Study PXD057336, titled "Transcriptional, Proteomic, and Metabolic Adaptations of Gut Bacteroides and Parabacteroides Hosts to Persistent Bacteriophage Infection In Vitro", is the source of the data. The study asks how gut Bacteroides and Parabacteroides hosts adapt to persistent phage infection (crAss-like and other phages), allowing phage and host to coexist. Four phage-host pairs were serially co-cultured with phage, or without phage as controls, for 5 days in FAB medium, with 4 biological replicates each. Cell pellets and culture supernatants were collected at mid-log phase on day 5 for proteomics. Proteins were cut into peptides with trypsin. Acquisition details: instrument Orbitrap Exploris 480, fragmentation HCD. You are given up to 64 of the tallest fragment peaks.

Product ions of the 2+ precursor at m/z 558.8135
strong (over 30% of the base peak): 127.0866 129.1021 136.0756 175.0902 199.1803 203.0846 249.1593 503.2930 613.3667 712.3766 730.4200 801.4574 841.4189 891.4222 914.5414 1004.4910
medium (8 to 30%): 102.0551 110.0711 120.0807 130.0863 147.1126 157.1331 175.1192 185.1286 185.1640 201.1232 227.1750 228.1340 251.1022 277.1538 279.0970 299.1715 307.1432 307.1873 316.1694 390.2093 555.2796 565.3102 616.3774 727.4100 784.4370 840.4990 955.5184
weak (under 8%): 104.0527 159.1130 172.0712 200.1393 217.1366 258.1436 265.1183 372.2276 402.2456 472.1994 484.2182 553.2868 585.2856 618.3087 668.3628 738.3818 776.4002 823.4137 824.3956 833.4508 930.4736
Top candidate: AMIANILTNR (prob. 99%)
Modifications: none
Chemical formula: C47H85N15O14S
Calculated monoisotopic mass: 1115.6121 Da
Error: +0.3 ppm
Matched intensity: 38%
Bonds covered: 7 of 9
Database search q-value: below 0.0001
Source protein: histidine kinase (DWX27_14020, A0AAQ0RS48)
Location: 1187-1196
Precursor neutral mass: 1115.612 Da
Residues whose order the peaks leave open: A1-M2, T8-N9
Assigned peaks: immonium M = 104.0527, a2 = 175.0902, y1 = 175.1192, b2 = 203.0846, int(IAN) = 299.1715, b3 = 316.1694, y3 = 390.2093, b5-17 = 484.2182, y4 = 503.2930, y5 = 616.3774, b7 = 727.4100, y6 = 730.4200, y7-17 = 784.4370, y7 = 801.4574, y8 = 914.5414